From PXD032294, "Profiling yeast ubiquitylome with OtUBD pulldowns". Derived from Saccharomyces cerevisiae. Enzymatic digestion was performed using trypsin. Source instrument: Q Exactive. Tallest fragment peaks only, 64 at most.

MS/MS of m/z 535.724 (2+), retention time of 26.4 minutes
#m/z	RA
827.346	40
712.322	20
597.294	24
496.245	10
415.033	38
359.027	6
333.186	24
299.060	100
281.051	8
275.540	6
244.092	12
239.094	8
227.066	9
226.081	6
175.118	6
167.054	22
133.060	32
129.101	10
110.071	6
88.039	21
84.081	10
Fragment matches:
| m/z | ion |
|---|---|
| 88.039 | a1 |
| 175.118 | y1 |
| 226.081 | b2-H2O |
| 227.066 | b2-NH3 |
| 244.092 | b2 |
| 333.186 | y3 |
| 496.245 | y4 |
| 597.294 | y5 |
| 712.322 | y6 |
| 827.346 | y7 |
Likeliest peptide: DQDDTYGTR
Confidence in the match: 0.99
Mods: none | Monoisotopic mass: 1069.4312 Da | Share of listed intensity explained: 41% | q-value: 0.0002 | Source protein: tRNA (guanine(26)-N(2))-dimethyltransferase, mitochondrial (TRM1, P15565) | Taxon: Saccharomyces cerevisiae | Measured neutral mass: 1069.433 Da | Stretches of unproven order: D1-Q2, G7-T8